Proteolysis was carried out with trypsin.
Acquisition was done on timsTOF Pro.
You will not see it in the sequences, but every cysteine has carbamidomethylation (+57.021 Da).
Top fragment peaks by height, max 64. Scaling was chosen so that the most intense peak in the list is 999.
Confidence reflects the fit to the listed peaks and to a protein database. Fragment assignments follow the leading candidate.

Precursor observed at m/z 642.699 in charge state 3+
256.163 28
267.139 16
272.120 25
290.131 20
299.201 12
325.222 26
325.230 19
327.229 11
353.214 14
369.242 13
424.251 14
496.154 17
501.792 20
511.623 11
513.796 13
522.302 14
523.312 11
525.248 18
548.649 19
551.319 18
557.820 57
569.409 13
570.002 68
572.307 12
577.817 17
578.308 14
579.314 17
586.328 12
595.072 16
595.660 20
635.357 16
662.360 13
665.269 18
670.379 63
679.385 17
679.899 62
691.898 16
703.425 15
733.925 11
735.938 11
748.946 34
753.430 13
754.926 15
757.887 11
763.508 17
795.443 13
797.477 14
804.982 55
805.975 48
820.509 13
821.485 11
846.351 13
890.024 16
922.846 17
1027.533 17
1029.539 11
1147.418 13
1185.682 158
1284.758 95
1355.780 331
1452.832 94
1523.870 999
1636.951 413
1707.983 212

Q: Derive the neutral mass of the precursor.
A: 1925.075 Da. Working: subtract the proton mass 1.00728 from the m/z, then multiply by 3.

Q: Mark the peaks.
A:
290.131: y3
256.163: b3
522.302: b10²⁺
557.820: b11²⁺
1185.682: b12
1284.758: b13
1355.780: b14
1452.832: b15
1523.870: b16
1636.951: b17
1707.983: b18
890.024: b19²⁺
272.120: y3-H2O
513.796: b10-NH3²⁺
753.430: b16-H2O²⁺

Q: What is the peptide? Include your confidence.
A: ALALKPNPTHAAVAPALAAE (confidence 0.98)

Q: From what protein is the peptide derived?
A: prephenate dehydratase (CCNA_03028, A0A0H3CAK0), residues 136 to 155.

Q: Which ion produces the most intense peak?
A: You are looking at b16 at m/z 1523.870, which corresponds to the first 16 residues (ALALKPNPTHAAVAPA), charge 1+.

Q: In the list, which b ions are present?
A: b3, b10, b11, b12, b13, b14, b15, b16, b17, b18 and b19.